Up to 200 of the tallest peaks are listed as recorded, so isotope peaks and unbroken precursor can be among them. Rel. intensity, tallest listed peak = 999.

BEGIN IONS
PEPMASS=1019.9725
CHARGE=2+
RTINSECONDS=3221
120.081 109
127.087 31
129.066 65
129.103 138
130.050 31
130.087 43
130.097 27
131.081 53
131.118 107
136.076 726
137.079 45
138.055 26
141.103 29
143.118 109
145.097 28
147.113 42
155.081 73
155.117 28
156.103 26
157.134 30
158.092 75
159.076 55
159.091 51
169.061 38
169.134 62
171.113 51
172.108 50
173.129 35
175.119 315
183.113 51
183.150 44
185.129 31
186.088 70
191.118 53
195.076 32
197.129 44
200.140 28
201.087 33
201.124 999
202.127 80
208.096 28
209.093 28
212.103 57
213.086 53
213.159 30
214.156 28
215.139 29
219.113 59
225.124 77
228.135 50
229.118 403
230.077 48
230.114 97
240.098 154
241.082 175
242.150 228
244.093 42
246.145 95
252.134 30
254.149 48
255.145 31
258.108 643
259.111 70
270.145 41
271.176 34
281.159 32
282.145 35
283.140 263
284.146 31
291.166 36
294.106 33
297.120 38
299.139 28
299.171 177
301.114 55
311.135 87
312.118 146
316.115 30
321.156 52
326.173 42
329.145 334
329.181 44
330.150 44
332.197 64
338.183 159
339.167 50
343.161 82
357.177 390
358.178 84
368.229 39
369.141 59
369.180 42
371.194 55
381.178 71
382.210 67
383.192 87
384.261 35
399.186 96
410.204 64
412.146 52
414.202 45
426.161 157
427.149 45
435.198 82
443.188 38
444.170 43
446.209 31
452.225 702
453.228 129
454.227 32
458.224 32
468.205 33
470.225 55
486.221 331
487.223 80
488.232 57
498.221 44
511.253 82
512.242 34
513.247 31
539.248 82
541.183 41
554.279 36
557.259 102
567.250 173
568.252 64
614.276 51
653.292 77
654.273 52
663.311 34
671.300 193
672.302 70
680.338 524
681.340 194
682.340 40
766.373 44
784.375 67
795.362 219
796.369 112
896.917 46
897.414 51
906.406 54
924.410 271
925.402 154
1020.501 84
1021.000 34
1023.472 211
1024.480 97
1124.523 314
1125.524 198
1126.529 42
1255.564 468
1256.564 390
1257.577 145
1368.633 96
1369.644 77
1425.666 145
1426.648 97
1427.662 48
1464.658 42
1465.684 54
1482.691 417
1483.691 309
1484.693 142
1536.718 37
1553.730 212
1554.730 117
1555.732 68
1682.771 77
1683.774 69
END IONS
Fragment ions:
175.119: y1
338.183: y2
452.225: y3
567.250: y4
680.338: y5
795.362: y6
924.410: y7
1023.472: y8
1124.523: y9
1255.564: y10
1368.633: y11
1425.666: y12
1482.691: y13
1553.730: y14
1682.771: y15
229.118: b2
357.177: b3
486.221: b4
557.259: b5
614.276: b6
671.300: b7
784.375: b8
158.092: y1-NH3
321.156: y2-NH3
435.198: y3-NH3
663.311: y5-NH3
906.406: y7-H2O
1536.718: y14-NH3
896.917: y16-H2O 2+
339.167: b3-H2O
468.205: b4-H2O
539.248: b5-H2O
653.292: b7-H2O
654.273: b7-NH3
766.373: b8-H2O
201.124: a2
329.181: a3
458.224: a4
129.066: internal AG
143.118: internal GI-CO
171.113: internal GI
186.088: internal AGG
201.087: internal EA
214.156: internal IQ-CO
228.135: internal GGI
230.077: internal N(+0.98)N
230.114: internal QE-CO
240.098: internal QE-H2O
242.150: internal IQ
258.108: internal QE
299.171: internal AGGI
311.135: internal QEA-H2O
329.145: internal QEA
343.161: internal LN(+0.98)N
371.194: internal IQE
136.076: immonium Y
137.079: immonium Y M+1
202.127: a2 M+1
259.111: internal QE M+1
330.150: internal QEA M+1
358.178: b3 M+1
453.228: y3 M+1
454.227: y3 M+2
487.223: b4 M+1
568.252: y4 M+1
672.302: b7 M+1
681.340: y5 M+1
682.340: y5 M+2
796.369: y6 M+1
897.414: y16-H2O 2+ M+1
1024.480: y8 M+1
1125.524: y9 M+1
1126.529: y9 M+2
1256.564: y10 M+1
1257.577: y10 M+2
1369.644: y11 M+1
1483.691: y13 M+1
1484.693: y13 M+2
1554.730: y14 M+1
1555.732: y14 M+2
1683.774: y15 M+1
Possible peptides:
1) DIQEAGGIMTVEDLN(+0.98)NYR - secure, 98%
Modified residues: deamidation on N15
Theoretical neutral mass: 2037.9313 Da
Precursor mass error: -0.4 ppm
Share of listed intensity explained: 73%
Backbone bonds with an ion: 16 of 17
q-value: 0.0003
Source protein: Glutathione hydrolase 1 proenzyme (Ggt1, Q60928)
Protein's organism: Mus musculus
Measured neutral mass: 2037.930 Da
Order taken from the database: D1-I2

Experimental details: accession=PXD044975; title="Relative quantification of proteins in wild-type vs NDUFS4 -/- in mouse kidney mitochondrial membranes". The sample originates from Mus musculus. Sample details: material: kidney mitochondrial membranes; genotype: wild type; health: healthy; time: age 4-5 weeks. Enzymatic digestion was performed using trypsin. Spectra were acquired by HCD fragmentation; the instrument was Q Exactive HF.